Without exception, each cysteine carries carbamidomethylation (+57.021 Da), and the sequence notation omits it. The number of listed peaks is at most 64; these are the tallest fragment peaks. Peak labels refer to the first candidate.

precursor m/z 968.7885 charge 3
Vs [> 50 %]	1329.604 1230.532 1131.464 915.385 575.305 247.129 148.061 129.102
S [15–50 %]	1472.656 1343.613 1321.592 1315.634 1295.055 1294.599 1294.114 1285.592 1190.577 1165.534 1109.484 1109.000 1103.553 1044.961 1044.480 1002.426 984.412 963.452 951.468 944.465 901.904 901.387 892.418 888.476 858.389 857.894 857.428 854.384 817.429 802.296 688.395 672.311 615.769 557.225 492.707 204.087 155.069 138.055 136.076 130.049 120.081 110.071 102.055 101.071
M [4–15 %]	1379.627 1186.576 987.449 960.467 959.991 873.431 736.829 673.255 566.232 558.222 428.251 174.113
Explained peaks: 101.071 immonium Q | 102.055 immonium E | 110.071 immonium H | 120.081 immonium F | 130.049 y1-H2O | 148.061 y1 | 247.129 y2 | 428.251 internal KEAV | 492.707 b9-H2O^2+ | 557.225 b10-H2O^2+ | 558.222 b5 | 566.232 b10^2+ | 575.305 y5 | 615.769 b11^2+ | 672.311 b12^2+ | 673.255 b6 | 688.395 y6 | 736.829 b13^2+ | 802.296 b7 | 817.429 y7 | 857.894 b15^2+ | 858.389 b15^2+ isotope | 888.476 y8 | 901.387 b16^2+ | 915.385 b8 | 984.412 b9-H2O | 1002.426 b9 | 1044.480 b19^2+ | 1103.553 y10 | 1109.000 b20^2+ | 1131.464 b10 | 1165.534 b21^2+ | 1190.577 y11 | 1230.532 b11 | 1285.592 b23-NH3^2+ | 1294.114 b23^2+ | 1329.604 b24^2+ | 1343.613 b12 | 1472.656 b13
Rank 1: HSGFEDELSEVLENQSSQAELKEAVE (confident)
Elemental formula: C122H190N32O50
Calculated monoisotopic mass: 2903.3309 Da
Share of listed intensity explained: 70%
Bonds covered: 18 of 25
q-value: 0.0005
From protein: Chromogranin-A (CHGA, P10645)
Position in protein: 97-122
Termini: one end was not made by the enzyme
Residues whose order the peaks leave open: H1-E5, N14-Q15, S17-Q18, K22-E23

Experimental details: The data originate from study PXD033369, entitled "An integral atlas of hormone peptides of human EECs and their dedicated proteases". Species: Homo sapiens. The sample: genotype: CPE knockout. Proteolysis was carried out with trypsin. The instrument in this experiment was Orbitrap Exploris 480.